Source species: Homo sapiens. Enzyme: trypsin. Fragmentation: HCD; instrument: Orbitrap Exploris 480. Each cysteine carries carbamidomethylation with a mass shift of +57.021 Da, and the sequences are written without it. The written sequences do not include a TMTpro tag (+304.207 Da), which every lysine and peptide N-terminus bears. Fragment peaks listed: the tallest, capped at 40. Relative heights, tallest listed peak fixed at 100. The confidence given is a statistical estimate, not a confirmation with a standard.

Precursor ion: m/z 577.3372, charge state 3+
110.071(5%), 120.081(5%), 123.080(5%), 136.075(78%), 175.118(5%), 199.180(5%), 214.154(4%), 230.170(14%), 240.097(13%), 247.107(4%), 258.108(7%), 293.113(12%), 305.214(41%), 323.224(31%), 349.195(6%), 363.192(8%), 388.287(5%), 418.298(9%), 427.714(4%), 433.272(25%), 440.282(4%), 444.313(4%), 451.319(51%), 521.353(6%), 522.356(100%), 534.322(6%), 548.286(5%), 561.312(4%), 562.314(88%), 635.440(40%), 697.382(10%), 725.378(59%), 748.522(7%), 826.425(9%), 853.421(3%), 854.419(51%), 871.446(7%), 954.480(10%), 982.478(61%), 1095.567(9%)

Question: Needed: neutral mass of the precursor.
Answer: 1728.990 Da, found by subtracting 1.00728 from the m/z and multiplying the difference by 3.

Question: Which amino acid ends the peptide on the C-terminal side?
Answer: It is lysine (K).

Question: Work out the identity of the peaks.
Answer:
| m/z | ion |
|---|---|
| 451.319 | y1 |
| 522.356 | y2 |
| 635.440 | y3 |
| 748.522 | y4 |
| 433.272 | b1 |
| 562.314 | b2 |
| 725.378 | b3 |
| 854.419 | b4 |
| 982.478 | b5 |
| 1095.567 | b6 |
| 534.322 | a2 |
| 697.382 | a3 |
| 826.425 | a4 |
| 954.480 | a5 |
| 240.097 | int EQ-H2O |
| 258.108 | int EQ |
| 293.113 | int EY |
| 136.075 | imm. Y |
| 305.214 | cleaved tag |

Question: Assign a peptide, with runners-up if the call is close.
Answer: QEYEQLIAK
Conf.: firm